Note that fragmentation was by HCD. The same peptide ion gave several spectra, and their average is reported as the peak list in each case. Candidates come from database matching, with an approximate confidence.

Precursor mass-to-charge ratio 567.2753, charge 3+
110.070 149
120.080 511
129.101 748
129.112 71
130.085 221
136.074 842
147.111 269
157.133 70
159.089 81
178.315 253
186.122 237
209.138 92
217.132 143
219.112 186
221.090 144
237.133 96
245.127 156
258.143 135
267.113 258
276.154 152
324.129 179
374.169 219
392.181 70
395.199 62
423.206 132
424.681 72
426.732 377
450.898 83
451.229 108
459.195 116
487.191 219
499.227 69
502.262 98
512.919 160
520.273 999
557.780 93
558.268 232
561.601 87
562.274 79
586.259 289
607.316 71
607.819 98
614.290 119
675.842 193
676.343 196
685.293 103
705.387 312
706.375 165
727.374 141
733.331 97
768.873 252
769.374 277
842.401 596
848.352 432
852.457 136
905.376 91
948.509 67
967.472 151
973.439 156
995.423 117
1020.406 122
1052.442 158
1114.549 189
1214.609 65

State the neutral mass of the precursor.
1698.804 Da, obtained as 3 × (m/z − 1.00728).

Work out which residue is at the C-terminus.
K, lysine.

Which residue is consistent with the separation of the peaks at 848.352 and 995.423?
Taking the difference yields 147.071, in agreement with phenylalanine (F), residue mass 147.068.

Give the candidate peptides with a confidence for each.
YGEHVFDFGKPFEK 99%

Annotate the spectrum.
147.111 [y1]; 276.154 [y2]; 520.273 [y4]; 705.387 [y6]; 852.457 [y7]; 426.732 [y7^2]; 1114.549 [y9]; 557.780 [y9^2]; 607.316 [y10^2]; 675.842 [y11^2]; 450.898 [y11^3]; 768.873 [y13^2]; 512.919 [y13^3]; 221.090 [b2]; 487.191 [b4]; 586.259 [b5]; 733.331 [b6]; 848.352 [b7]; 424.681 [b7^2]; 995.423 [b8]; 1052.442 [b9]; 129.101 [y1-H2O]; 130.085 [y1-NH3]; 258.143 [y2-H2O]; 502.262 [y4-H2O]; 459.195 [a4]; 558.268 [a5]; 561.601 [precursor-NH3^3]; 186.122 [int(GK)]; 209.138 [int(HV-CO)]; 217.132 [int(PF-CO)]; 237.133 [int(HV)]; 245.127 [int(PF)]; 324.129 [int(GEH)]; 374.169 [int(PFE)]; 499.227 [int(HVFD)]; 110.070 [imm. H]; 120.080 [imm. F]; 136.074 [imm. Y]; 451.229 [y11^3 13C]; 607.819 [y10^2 13C]; 676.343 [y11^2 13C]; 769.374 [y13^2 13C]